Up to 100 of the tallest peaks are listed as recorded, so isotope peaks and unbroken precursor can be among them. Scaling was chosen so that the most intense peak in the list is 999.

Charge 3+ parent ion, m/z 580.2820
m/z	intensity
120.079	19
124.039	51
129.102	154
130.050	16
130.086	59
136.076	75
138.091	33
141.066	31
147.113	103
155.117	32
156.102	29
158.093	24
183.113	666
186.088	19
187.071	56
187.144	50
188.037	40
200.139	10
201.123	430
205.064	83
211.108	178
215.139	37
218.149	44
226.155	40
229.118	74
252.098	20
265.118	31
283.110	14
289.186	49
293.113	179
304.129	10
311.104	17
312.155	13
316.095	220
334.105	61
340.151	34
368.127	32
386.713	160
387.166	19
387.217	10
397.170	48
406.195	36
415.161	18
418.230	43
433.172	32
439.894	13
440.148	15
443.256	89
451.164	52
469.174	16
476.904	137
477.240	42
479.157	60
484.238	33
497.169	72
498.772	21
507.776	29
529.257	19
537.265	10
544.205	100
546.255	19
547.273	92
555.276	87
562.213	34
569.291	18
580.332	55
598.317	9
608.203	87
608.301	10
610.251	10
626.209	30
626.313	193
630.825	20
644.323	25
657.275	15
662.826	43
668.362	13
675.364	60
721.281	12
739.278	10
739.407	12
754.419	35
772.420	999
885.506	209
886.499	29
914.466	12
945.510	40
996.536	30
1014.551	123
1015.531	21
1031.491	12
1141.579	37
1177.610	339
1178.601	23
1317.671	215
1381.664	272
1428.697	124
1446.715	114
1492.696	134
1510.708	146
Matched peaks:
y1 +K: 147.11
y2 +A: 218.15
y3 +A: 289.19
y4 +E: 418.23
y5 +E: 547.27
y6 +K: 675.36
y7 +P: 772.42
y7(2+): 386.71
y8 +I: 885.51
y8(2+): 443.26
y9 +E: 1014.55
y9(2+): 507.78
y10 +Y: 1177.61
y11(2+) +M[Oxidation]: 662.83
y12 +G: 1381.66
y13 +E: 1510.71
y14(3+) +V: 537.27
b2 +EV: 229.12
b5 +EGM[Oxidation]: 562.21
y1-H2O: 129.10
y1-NH3: 130.09
y2-H2O: 200.14
y5-H2O: 529.26
y9-H2O: 996.54
y9-H2O(2+): 498.77
y11-CH4SO(2+): 630.83
y12-CH4SO: 1317.67
y13-CH4SO: 1446.72
y13-H2O: 1492.70
b2-H2O: 211.11
b3-H2O: 340.15
b4-H2O: 397.17
b5-H2O: 544.21
a2: 201.12
internal EG: 187.07
internal GM[Oxidation]: 205.06
internal PK: 226.16
internal YE-CO: 265.12
internal M[Oxidation]Y-CO: 283.11
internal YE: 293.11
internal M[Oxidation]Y: 311.10
internal EGM[Oxidation]-H2O: 316.10
internal EGM[Oxidation]: 334.11
internal GM[Oxidation]Y: 368.13
internal YEI: 406.20
internal VEGM[Oxidation]: 433.17
internal M[Oxidation]YE: 440.15
internal PKEE: 484.24
internal EGM[Oxidation]Y: 497.17
internal PKEEA: 555.28
internal PKEEAA: 626.31
Imm-Y: 136.08
y7(2+) M+1: 387.22
Plausible peptides:
1. EVEGM[Oxidation]YEIPKEEAAK: fairly confident
Calculated mass: 1737.8131 Da; Intensity explained: 73%; Bonds covered: 14 of 14; Protein match: Aminotransferase class V domain-containing protein (SMACR_07302, A0A8S8ZNT8); Location: 393-407; Measured neutral mass: 1737.824 Da

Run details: The origin of the sample is Sordaria macrospora. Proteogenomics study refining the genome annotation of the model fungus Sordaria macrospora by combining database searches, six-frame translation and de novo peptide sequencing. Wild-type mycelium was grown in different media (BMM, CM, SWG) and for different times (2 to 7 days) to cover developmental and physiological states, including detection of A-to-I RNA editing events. Recorded for this sample: strain: R19027 (wild type); genotype: wild type; genome: PRJNA391581; material: mycelium; time: 7 days; medium: BMM liquid medium; method: trypsin digestion, pH 8. Peptides were generated by digestion with trypsin.